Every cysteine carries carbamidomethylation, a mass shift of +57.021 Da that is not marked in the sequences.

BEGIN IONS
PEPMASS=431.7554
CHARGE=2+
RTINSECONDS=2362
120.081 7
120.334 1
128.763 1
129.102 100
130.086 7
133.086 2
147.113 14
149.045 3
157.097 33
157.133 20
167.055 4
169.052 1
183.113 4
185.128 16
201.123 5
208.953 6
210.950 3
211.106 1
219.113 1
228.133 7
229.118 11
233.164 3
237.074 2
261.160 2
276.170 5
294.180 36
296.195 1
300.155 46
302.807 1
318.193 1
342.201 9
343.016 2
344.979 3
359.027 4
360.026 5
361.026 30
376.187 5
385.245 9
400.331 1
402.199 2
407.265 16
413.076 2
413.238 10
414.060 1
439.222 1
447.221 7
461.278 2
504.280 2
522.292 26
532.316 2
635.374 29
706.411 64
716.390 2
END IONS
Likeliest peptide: [+43.0058]-IAIDLFK - 0.90
Theoretical neutral mass: 861.4960 Da
Explained intensity: 82%
Backbone bonds with an ion: 6 of 6
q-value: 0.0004
Source protein: Heparin cofactor 2 (SERPIND1, P05546)
Species: Homo sapiens
Observed mass: 861.496 Da
Stretches of unproven order: none
Fragment ions: 120.08: imm. F | 129.10: a1 | 130.09: y1-NH3 | 147.11: y1 | 157.10: b1 | 157.13: int AI-CO | 185.13: int AI | 201.12: int ID-CO | 228.13: b2 | 229.12: int ID | 233.16: int LF-CO | 261.16: int LF | 276.17: y2-H2O | 294.18: y2 | 300.16: int AID | 318.19: y5++ | 342.20: int IDL | 376.19: int DLF | 407.27: y3 | 413.24: int AIDL | 504.28: y4-H2O | 522.29: y4 | 635.37: y5 | 706.41: y6 | 716.39: b6

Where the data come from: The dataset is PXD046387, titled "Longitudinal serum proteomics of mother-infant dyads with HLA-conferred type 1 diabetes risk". Source species: Homo sapiens. Experimental condition: material: serum; clinical group: HLA-conferred type 1 diabetes risk; time: time of delivery. The peptides result from digestion with trypsin. Setup: Q Exactive HF, HCD.